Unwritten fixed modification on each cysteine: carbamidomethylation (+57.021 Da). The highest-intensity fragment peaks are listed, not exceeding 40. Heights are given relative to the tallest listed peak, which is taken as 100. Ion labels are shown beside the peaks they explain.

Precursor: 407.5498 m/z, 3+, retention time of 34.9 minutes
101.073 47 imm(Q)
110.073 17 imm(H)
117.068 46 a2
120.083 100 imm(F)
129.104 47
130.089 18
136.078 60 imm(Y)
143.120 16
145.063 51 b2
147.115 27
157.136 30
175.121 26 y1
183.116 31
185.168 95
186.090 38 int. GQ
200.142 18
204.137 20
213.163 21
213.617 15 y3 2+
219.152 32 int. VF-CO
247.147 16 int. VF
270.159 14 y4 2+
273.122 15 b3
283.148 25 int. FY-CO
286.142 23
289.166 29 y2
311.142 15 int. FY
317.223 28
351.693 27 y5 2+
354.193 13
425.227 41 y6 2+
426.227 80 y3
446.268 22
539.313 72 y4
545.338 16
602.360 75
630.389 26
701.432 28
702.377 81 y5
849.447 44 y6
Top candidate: SGQVFYLHNR
Probability: 99%
Close rivals: nothing close
Mods: none
Formula: C55H81N17O15
Theoretical neutral mass: 1219.6098 Da
Mass error: +14.5 ppm
Intensity explained: 62%
Observed mass: 1219.628 Da
Probable co-eluting peptide: IVGEVIGK, 2+, precursor 407.76. Ions: 147.115 y1 | 204.137 y2 | 213.163 b2 | 317.223 y3 | 545.338 y5 | 602.360 y6 | 701.432 y7

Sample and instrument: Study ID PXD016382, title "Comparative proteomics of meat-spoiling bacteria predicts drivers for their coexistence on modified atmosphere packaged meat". Sample details: material: bacterial cells; medium: meat simulation medium; time: exponential growth phase. Enzymatic digestion was performed using trypsin. Recorded with HCD fragmentation (instrument: Q Exactive HF-X).